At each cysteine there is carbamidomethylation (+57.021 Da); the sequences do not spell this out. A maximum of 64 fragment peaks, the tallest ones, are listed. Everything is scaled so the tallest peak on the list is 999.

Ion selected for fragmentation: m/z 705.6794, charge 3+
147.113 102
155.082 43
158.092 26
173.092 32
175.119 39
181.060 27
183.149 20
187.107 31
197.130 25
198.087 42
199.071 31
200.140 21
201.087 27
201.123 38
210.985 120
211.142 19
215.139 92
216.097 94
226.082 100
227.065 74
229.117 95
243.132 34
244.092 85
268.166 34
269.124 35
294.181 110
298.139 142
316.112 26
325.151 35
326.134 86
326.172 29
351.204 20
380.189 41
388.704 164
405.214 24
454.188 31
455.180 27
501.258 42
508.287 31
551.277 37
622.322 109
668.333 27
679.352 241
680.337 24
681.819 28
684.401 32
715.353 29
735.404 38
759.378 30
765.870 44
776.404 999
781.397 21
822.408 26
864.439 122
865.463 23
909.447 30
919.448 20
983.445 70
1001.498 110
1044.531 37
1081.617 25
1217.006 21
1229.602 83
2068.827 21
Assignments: 147.11 (y1+), 216.10 (a2+), 226.08 (b2-H2O+), 227.07 (b2-NH3+), 244.09 (b2+), 294.18 (y2+), 316.11 (int. AED), 325.15 (b3-H2O+), 326.13 (b3-NH3+), 380.19 (int. LHE), 405.21 (y3-NH3+), 454.19 (b4-H2O+), 455.18 (b4-NH3+), 501.26 (y8++), 551.28 (y4+), 622.32 (y5+), 668.33 (b6-H2O+), 681.82 (b12-H2O++), 715.35 (y12++), 735.40 (y6+), 765.87 (y13++), 822.41 (y14++), 864.44 (y7+), 983.45 (b9-H2O+), 1001.50 (y8+), 1229.60 (y10+)
Top hit: QDVELTAEDLHELAEQFK
ID confidence: almost certain
Next best: nothing close
Modifications: none
Chemical formula: C92H143N23O34
Error: -0.2 ppm
Share of listed intensity explained: 37%
Bonds covered: 12 of 17

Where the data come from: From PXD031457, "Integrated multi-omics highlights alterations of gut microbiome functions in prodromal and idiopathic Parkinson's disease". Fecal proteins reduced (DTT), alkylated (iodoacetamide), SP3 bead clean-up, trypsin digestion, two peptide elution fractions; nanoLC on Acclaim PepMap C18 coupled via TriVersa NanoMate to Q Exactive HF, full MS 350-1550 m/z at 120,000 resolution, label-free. Recorded for this sample: organism: human gut metagenome; material: feces. Protease used: trypsin. The peptides were measured on Q Exactive HF.